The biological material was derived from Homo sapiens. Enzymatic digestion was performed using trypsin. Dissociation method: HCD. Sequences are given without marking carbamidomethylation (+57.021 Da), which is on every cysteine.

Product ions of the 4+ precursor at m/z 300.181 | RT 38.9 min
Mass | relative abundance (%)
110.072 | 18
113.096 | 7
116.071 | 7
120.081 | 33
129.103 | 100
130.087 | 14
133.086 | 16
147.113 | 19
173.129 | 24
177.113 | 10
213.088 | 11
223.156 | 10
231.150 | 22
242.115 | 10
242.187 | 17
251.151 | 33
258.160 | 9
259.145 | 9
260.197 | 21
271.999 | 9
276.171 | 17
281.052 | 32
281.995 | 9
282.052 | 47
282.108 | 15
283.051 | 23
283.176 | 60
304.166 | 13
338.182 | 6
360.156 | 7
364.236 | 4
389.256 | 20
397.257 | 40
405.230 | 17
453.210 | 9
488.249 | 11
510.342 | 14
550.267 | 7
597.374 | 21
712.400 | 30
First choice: IKFPN[Deamidated]SLHLK
Confidence: confident, 99%
Other possibilities: none found
PTMs: deamidation on N5 | Calculated mass: 1196.6917 Da | Share of listed intensity explained: 51% | From protein: Leucine-rich repeat-containing protein 49 (LRRC49, Q8IUZ0) | Species: Homo sapiens
Peak annotations: imm(H) at 110.072, imm(F) at 120.081, y1-H2O at 129.103, y1-NH3 at 130.087, y1 at 147.113, b2 at 242.187, y2 at 260.197, internal SLH at 338.182, internal FPN[Deamidated] at 360.156, internal LHL at 364.236, b3 at 389.256, y3 at 397.257, y7++ at 405.230, internal N[Deamidated]SLH at 453.210, internal KFPN[Deamidated] at 488.249, y4 at 510.342, internal PN[Deamidated]SLH at 550.267, y5 at 597.374, y6 at 712.400